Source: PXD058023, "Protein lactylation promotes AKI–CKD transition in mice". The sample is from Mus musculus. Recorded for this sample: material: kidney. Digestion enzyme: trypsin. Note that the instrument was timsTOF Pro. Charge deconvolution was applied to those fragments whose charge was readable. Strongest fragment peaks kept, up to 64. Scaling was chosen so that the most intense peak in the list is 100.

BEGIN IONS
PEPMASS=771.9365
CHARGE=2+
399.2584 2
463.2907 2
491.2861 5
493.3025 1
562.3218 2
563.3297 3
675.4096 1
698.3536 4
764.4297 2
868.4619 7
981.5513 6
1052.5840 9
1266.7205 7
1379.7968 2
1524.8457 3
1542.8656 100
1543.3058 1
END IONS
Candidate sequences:
1) YLK[hydroxyisobutyryl]ALGIHQTGQK, high
Modifications: hydroxyisobutyrylation on K3
Chemical formula: C70H115N19O20
Theoretical neutral mass: 1541.8566 Da
Error: +1.2 ppm
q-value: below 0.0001
Observed mass: 1541.858 Da
Order taken from the database: G6-I7, H8-K13
Ions assigned:
- internal LK[hydroxyisobutyryl]A, 399.2584
- a(3), 463.2907
- b(3), 491.2861
- b(4), 562.3218
- b(5), 675.4096
- y(6), 698.3536
- y(8), 868.4619
- y(9), 981.5513
- y(10), 1052.5840
- y(11), 1266.7205
- y(12), 1379.7968
- parent, 1542.8656